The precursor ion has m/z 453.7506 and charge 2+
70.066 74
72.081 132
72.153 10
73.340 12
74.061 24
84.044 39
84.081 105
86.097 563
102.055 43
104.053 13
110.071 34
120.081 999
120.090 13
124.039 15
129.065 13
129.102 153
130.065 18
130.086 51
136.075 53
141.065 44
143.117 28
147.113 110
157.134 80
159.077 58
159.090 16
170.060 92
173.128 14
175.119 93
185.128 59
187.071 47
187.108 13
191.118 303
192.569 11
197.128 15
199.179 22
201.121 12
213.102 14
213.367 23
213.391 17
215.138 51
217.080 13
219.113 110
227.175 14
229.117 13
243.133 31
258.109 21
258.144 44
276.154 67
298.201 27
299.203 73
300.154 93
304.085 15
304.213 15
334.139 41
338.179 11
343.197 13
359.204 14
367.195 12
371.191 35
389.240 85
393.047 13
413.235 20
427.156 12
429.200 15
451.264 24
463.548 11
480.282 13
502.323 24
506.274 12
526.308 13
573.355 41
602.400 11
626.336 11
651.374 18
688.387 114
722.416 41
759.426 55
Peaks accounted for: imm. F (120.08), imm. L/I (86.10), a2 (191.12), y1-H2O (129.10), y6 (688.39), y1 (147.11), b2 (219.11), imm. K-NH3 (84.08), int DAI (300.15), y3 (389.24), int AI-CO (157.13), y2 (276.15), int AI (185.13), int AD-CO (159.08), y7 (759.43), int LE-CO (215.14), y1-NH3 (130.09), int AD (187.07), y2-H2O (258.14), imm. E (102.06), b3 (334.14), y5 (573.36), imm. E-H2O (84.04), int ADAI (371.19), int LE (243.13), y4 (502.32), int IL-CO (199.18), int ADA (258.11), int IL (227.18)
Candidates:
1) FADAILEK (very strong)
Theoretical neutral mass: 905.4858 Da | Explained intensity: 74% | Order not shown by the fragments: none

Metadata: Sample: Maribacter sp. MAR_2009_72. Sample details: strain: MAR_2009_72 (DSM 29384); material: cells; medium: HaHa_100V with 0.3 g/L casamino acids; treatment: galactose; dose: 2 g/L; time: harvest at OD600 0.25. Cleavage enzyme: trypsin. MS instrument: Q Exactive HF | fragmentation: HCD.